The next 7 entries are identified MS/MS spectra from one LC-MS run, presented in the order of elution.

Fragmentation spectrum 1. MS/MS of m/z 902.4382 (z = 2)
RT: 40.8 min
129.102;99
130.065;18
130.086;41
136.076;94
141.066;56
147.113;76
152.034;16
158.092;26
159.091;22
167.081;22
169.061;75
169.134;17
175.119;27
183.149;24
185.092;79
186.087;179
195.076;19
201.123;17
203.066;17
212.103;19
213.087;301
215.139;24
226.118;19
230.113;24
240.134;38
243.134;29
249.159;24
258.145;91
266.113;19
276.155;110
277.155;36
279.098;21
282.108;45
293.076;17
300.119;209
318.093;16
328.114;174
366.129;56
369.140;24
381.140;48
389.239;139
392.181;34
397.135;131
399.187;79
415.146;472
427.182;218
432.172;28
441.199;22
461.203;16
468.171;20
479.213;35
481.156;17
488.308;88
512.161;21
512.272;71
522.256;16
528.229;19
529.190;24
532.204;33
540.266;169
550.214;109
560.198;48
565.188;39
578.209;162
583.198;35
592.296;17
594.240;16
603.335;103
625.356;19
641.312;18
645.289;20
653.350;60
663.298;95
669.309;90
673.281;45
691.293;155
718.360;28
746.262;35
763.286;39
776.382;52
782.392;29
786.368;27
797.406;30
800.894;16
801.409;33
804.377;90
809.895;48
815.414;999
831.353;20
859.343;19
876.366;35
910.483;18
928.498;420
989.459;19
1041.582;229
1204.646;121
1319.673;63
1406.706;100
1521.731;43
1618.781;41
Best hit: ANPDSDYLLPDDVIEK
Confidence: 99%
Modifications: none
Chemical formula: C79H122N18O30
Calculated monoisotopic mass: 1802.8574 Da
Backbone bonds with an ion: 14 of 15
Annotated peaks: y1+ (147.113) | y2+ (276.155) | y3+ (389.239) | y4+ (488.308) | y5+ (603.335) | y6+ (718.360) | y7+ (815.414) | y8+ (928.498) | y9+ (1041.582) | y10+ (1204.646) | y11+ (1319.673) | y12+ (1406.706) | y13+ (1521.731) | y14+ (1618.781) | y14++ (809.895) | b2+ (186.087) | b7+ (763.286) | b8+ (876.366) | b9+ (989.459) | y1-H2O+ (129.102) | y1-NH3+ (130.086) | y2-H2O+ (258.145) | y7-H2O+ (797.406) | y8-H2O+ (910.483) | y14-H2O++ (800.894) | b2-NH3+ (169.061) | b3-NH3+ (266.113) | b4-NH3+ (381.140) | b5-NH3+ (468.171) | b6-NH3+ (583.198) | b7-NH3+ (746.262) | b8-NH3+ (859.343) | a2+ (158.092) | int. PD-CO (185.092) | int. DS (203.066) | int. NP (212.103) | int. PD (213.087) | int. IE-CO (215.139) | int. IE (243.134) | int. YL-CO (249.159) | int. YL (277.155) | int. DY (279.098) | int. PDS-H2O (282.108) | int. PDS (300.119) | int. DSD (318.093) | int. PDD (328.114) | int. SDY (366.129) | int. DYL (392.181) | int. PDSD (415.146) | int. PDDV (427.182) | int. LPDD (441.199) | int. SDYL (479.213) | int. DSDY (481.156) | int. PDDVI (540.266) | int. PDSDY (578.209) | int. PDDVIE (669.309) | int. PDSDYL (691.293) | Imm-Y (136.076)

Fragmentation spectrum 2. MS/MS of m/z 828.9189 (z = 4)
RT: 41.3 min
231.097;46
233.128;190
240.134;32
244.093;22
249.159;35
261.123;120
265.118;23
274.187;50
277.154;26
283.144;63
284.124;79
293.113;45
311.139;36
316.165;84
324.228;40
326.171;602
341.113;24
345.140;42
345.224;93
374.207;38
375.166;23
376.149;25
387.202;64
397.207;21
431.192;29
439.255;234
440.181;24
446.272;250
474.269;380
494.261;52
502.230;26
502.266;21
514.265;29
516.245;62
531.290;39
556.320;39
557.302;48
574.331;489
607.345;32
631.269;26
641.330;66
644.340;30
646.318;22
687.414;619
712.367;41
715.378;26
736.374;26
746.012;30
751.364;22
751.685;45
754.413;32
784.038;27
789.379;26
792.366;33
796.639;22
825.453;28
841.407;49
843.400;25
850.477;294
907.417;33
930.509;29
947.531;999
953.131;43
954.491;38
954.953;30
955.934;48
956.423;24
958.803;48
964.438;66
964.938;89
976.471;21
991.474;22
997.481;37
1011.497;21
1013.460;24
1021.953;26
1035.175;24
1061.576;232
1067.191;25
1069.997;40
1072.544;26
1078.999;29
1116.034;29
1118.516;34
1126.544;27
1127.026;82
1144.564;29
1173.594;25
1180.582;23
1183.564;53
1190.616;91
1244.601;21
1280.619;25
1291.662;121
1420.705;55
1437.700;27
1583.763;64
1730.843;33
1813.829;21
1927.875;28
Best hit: IPLDPAFAEKADEGKFYETENPYLQTAVR
Confidence: 99%
Modifications: none
Chemical formula: C151H226N36O48
Calculated monoisotopic mass: 3311.6350 Da
Backbone bonds with an ion: 21 of 28
Annotated peaks: y2+ (274.187) | y3+ (345.224) | y4+ (446.272) | y5+ (574.331) | y6+ (687.414) | y7+ (850.477) | y8+ (947.531) | y8++ (474.269) | y9+ (1061.576) | y9++ (531.290) | y10+ (1190.616) | y11+ (1291.662) | y12+ (1420.705) | y13+ (1583.763) | y14+ (1730.843) | y19++ (1116.034) | y21++ (1244.601) | y25++ (1437.700) | y25+++ (958.803) | y28+++ (1067.191) | b3+ (324.228) | b4+ (439.255) | b6+ (607.345) | b7+ (754.413) | b8+ (825.453) | b9+ (954.491) | b18++ (1011.497) | b20++ (1126.544) | b20+++ (751.364) | b21++ (1183.564) | b21+++ (789.379) | y5-H2O+ (556.320) | y5-NH3+ (557.302) | y8-NH3+ (930.509) | y10-NH3+ (1173.594) | int. ET (231.097) | int. PY-CO (233.128) | int. EN (244.093) | int. YL-CO (249.159) | int. PY (261.123) | int. YE-CO (265.118) | int. YL (277.154) | int. FY-CO (283.144) | int. DPA (284.124) | int. YE (293.113) | int. FY (311.139) | int. PAF (316.165) | int. PLD (326.171) | int. TEN (345.140) | int. PYL (374.207) | int. NPY (375.166) | int. PAFA (387.202) | int. LDPA (397.207) | int. DPAF (431.192) | int. FYE (440.181) | int. PLDPA (494.261) | int. PYLQ (502.266) | int. PAFAE (516.245) | int. PLDPAF (641.330) | int. PAFAEK (644.340)

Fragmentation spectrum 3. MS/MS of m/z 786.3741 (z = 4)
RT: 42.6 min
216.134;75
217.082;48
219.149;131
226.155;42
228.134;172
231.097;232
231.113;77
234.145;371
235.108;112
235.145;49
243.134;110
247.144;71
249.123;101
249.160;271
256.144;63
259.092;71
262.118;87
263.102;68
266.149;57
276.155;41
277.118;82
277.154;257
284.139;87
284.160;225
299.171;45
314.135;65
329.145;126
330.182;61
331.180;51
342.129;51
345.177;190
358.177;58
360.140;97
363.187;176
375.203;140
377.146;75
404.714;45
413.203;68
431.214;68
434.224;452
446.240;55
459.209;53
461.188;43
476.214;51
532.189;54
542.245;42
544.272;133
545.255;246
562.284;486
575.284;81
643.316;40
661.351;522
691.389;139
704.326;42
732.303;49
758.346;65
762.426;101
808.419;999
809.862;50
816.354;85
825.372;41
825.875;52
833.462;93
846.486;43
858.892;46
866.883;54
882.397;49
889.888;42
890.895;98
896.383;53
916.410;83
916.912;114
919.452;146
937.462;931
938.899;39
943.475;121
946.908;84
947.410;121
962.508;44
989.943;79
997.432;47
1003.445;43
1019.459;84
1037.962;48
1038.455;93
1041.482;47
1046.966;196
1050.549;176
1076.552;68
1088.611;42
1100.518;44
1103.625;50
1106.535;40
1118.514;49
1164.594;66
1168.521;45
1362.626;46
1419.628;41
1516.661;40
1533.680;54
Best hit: VTTEEGDGWVHKDYVDFNIEFVQAESK
Confidence: 99%
Modifications: none
Chemical formula: C141H204N34O48
Calculated monoisotopic mass: 3141.4567 Da
Backbone bonds with an ion: 13 of 26
Annotated peaks: y2+ (234.145) | y3+ (363.187) | y4+ (434.224) | y5+ (562.284) | y6+ (661.351) | y6++ (331.180) | y7+ (808.419) | y7++ (404.714) | y8+ (937.462) | y9+ (1050.549) | y10+ (1164.594) | b4+ (431.214) | b7+ (732.303) | b15++ (858.892) | b16++ (916.410) | b17++ (989.943) | b18++ (1046.966) | y2-H2O+ (216.134) | y3-H2O+ (345.177) | y5-H2O+ (544.272) | y5-NH3+ (545.255) | y8-H2O+ (919.452) | b3-H2O+ (284.160) | b4-H2O+ (413.203) | b5-H2O+ (542.245) | b18-H2O++ (1037.962) | b18-NH3++ (1038.455) | int. ES (217.082) | int. FV-CO (219.149) | int. NI (228.134) | int. TE (231.097) | int. DF-CO (235.108) | int. IE (243.134) | int. FV (247.144) | int. EF-CO (249.123) | int. EE (259.092) | int. FN (262.118) | int. DF (263.102) | int. EF (277.118) | int. VQA (299.171) | int. QAE (329.145) | int. TEE-H2O (342.129) | int. TEE (360.140) | int. FNI (375.203) | int. DFN (377.146) | int. FVQA (446.240) | int. TTEE (461.188) | int. VDFN (476.214) | b16++ isotope (916.912)

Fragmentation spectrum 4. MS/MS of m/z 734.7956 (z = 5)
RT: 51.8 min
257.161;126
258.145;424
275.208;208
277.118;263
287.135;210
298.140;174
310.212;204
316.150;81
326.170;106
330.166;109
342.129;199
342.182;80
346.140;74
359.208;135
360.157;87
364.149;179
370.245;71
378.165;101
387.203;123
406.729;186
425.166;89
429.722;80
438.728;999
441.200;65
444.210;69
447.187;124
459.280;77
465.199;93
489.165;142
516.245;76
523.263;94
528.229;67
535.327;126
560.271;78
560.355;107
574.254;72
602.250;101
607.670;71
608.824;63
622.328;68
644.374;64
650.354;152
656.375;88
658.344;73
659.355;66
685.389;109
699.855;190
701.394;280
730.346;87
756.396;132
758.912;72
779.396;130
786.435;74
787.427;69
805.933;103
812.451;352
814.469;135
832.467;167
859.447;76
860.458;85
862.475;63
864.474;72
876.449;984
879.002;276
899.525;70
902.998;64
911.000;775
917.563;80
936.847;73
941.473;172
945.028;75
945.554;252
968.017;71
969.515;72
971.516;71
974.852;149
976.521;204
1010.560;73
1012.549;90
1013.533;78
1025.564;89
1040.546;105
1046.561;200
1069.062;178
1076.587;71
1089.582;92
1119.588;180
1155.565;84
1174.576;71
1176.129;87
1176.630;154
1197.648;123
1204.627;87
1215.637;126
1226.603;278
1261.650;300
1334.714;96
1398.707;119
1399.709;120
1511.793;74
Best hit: GLSFETLDSIQKLTGQMPLVLHGGTGIPEDM(+15.99)IKK
Confidence: 99%
Modifications: oxidation on M31
Chemical formula: C162H269N41O51S2
Calculated monoisotopic mass: 3668.9158 Da
Backbone bonds with an ion: 21 of 33
Annotated peaks: y2+ (275.208) | y4+ (535.327) | y5+ (650.354) | y6+ (779.396) | y7+ (876.449) | y7++ (438.728) | y9+ (1046.561) | y11+ (1204.627) | y12+ (1261.650) | y13+ (1398.707) | y13++ (699.855) | y14+ (1511.793) | y14++ (756.396) | y15++ (805.933) | y16++ (862.475) | y17++ (911.000) | y17+++ (607.670) | y18++ (976.521) | y19++ (1040.546) | y20++ (1069.062) | y21++ (1119.588) | y22++ (1176.129) | y27+++ (974.852) | y28+++ (1012.549) | b3+ (258.145) | y7-CH4SO+ (812.451) | y7-CH4SO++ (406.729) | y7-H2O++ (429.722) | y8-H2O+ (971.516) | y12-CH4SO+ (1197.648) | y13-CH4SO+ (1334.714) | y17-CH4SO++ (879.002) | y18-NH3++ (968.017) | b4-H2O+ (387.203) | b5-H2O+ (516.245) | int. QK (257.161) | int. FE (277.118) | int. TGQ (287.135) | int. LDS-H2O (298.140) | int. PLV (310.212) | int. LDS (316.150) | int. TLD (330.166) | int. PED (342.129) | int. MPL (342.182) | int. SFE-H2O (346.140) | int. FET-H2O (360.157) | int. SFE (364.149) | int. IQK (370.245) | int. FET (378.165) | int. DSIQ (444.210) | int. SFET (465.199) | int. PEDM(+15.99) (489.165) | int. PLVLH (560.355) | int. PEDM(+15.99)I (602.250) | int. PEDM(+15.99)IK (730.346) | y22++ isotope (1176.630) | y13+ isotope (1399.709)

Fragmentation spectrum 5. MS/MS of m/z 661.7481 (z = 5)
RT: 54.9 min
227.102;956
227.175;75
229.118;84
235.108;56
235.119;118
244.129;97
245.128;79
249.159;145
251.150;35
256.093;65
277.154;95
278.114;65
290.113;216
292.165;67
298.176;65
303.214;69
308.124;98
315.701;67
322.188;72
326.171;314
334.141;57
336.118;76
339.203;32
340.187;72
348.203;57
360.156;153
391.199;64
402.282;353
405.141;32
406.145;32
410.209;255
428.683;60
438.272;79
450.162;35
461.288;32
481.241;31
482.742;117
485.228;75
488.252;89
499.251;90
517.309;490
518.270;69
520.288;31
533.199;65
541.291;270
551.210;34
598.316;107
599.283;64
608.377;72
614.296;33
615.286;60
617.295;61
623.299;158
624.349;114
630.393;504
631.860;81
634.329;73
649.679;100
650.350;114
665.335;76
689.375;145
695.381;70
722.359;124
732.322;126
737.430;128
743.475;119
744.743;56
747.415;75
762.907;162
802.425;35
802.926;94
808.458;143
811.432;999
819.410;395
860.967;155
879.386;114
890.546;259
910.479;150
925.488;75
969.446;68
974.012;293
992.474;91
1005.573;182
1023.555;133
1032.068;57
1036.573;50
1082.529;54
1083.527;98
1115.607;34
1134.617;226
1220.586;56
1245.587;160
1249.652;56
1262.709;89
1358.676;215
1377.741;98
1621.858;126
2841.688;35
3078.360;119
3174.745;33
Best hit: IGVNDVFGESGPALELLHKYELDAEGIYKK
Confidence: 90%
Modifications: none
Chemical formula: C151H234N36O47
Calculated monoisotopic mass: 3303.7027 Da
Backbone bonds with an ion: 9 of 29
Annotated peaks: y3+ (438.272) | y5+ (608.377) | y6+ (737.430) | y7+ (808.458) | y9+ (1036.573) | y16+++ (650.350) | y19++ (1115.607) | b5+ (499.251) | b6+ (598.316) | b5-H2O+ (481.241)
Likely also present: NGYNTAPHLIYLPEVPFDKEDFLLDVKR, charge 5, m/z 661.55; its peaks: y2+ (303.214) | y3+ (402.282) | y4+ (517.309) | y5+ (630.393) | y6+ (743.475) | y7+ (890.546) | y8+ (1005.573) | y9+ (1134.617) | y10+ (1262.709) | y11+ (1377.741) | y13+ (1621.858)

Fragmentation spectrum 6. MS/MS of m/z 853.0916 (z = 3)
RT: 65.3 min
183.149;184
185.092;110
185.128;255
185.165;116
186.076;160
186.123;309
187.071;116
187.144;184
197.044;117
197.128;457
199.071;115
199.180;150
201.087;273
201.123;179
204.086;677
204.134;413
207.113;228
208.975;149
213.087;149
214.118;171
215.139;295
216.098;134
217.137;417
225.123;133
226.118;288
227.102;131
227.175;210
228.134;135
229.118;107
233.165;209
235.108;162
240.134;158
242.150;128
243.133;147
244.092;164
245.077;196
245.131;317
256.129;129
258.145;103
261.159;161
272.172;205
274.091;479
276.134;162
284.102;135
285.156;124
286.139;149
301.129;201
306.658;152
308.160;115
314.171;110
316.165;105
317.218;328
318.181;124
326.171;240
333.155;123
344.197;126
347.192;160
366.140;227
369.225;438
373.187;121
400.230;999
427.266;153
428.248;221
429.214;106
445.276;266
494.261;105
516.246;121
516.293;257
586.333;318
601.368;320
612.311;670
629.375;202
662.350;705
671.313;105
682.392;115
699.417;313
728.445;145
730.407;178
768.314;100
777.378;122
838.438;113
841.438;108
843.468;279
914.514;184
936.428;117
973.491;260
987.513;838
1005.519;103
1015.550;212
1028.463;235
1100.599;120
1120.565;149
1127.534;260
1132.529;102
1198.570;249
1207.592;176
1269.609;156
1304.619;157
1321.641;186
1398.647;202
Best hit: IMFQGFLWNVNSFDQEGVQLGK
Confidence: 90%
Modifications: none
Chemical formula: C118H173N29O33S
Calculated monoisotopic mass: 2556.2471 Da
Backbone bonds with an ion: 10 of 21
Annotated peaks: y2+ (204.134) | y3+ (317.218) | y4+ (445.276) | y6+ (601.368) | y7+ (730.407) | y9+ (973.491) | y10+ (1120.565) | y11+ (1207.592) | y12+ (1321.641) | b2+ (245.131) | y2-H2O+ (186.123) | y4-H2O+ (427.266) | y4-NH3+ (428.248) | y8-NH3+ (841.438) | y12-NH3+ (1304.619) | a2+ (217.137)

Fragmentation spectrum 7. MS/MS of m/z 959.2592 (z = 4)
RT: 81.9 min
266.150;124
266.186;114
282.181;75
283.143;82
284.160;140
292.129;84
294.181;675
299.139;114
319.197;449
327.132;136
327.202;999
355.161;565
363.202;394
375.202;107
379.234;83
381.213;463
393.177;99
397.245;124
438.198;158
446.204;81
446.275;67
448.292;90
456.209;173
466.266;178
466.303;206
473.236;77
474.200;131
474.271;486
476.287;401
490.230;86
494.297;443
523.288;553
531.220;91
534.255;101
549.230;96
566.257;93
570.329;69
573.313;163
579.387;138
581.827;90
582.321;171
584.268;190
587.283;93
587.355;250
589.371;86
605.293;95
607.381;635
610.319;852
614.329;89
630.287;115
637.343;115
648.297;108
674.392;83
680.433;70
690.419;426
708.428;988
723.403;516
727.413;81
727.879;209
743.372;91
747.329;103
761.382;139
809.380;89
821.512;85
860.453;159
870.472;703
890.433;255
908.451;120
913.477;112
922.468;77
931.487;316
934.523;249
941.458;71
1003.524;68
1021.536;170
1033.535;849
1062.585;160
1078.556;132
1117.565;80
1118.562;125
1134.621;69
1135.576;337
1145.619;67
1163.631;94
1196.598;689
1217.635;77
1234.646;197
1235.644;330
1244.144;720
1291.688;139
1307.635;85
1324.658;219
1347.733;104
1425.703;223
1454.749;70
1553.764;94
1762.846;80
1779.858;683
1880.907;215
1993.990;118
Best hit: NVIFLSADAFGVLPPVSILTPEQTQYYFLSGFTAK
Confidence: 99%
Modifications: none
Chemical formula: C183H273N39O51
Calculated monoisotopic mass: 3832.9968 Da
Backbone bonds with an ion: 24 of 34
Annotated peaks: y3+ (319.197) | y4+ (466.266) | y5+ (523.288) | y6+ (610.319) | y7+ (723.403) | y8+ (870.472) | y9+ (1033.535) | y10+ (1196.598) | y11+ (1324.658) | y12+ (1425.703) | y13+ (1553.764) | y15+ (1779.858) | y15++ (890.433) | y16+ (1880.907) | y17+ (1993.990) | y22++ (1244.144) | b3+ (327.202) | b4+ (474.271) | b5+ (587.355) | b6+ (674.392) | b8+ (860.453) | b9+ (931.487) | b10+ (1078.556) | b11+ (1135.576) | b12+ (1234.646) | b13+ (1347.733) | y11-NH3+ (1307.635) | y15-NH3+ (1762.846) | y23-H2O++ (1291.688) | b5-NH3+ (570.329) | b7-H2O+ (727.413) | b9-H2O+ (913.477) | b11-H2O+ (1117.565) | a4+ (446.275) | int. PVS-H2O (266.150) | int. PVS (284.160) | int. QY (292.129) | int. PPV (294.181) | int. YY-CO (299.139) | int. YY (327.132) | int. PEQ (355.161) | int. AFGV (375.202) | int. PPVS (381.213) | int. TQY (393.177) | int. PVSI (397.245) | int. TPEQ (456.209) | int. YYF (474.200) | int. PPVSI (494.297) | int. PEQTQ (584.268) | int. YYFL (587.283) | int. PPVSIL (607.381) | int. PEQTQY (747.329)

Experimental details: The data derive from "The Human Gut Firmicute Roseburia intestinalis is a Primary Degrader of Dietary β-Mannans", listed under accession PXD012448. The sample is from Roseburia intestinalis L1-82. The sample: strain: L1-82; genome: PRJNA30005; medium: YCFA with 0.5% glucose; time: mid-exponential phase. The protease here was trypsin. The mass spectrometer used was Q Exactive, with HCD as the fragmentation method.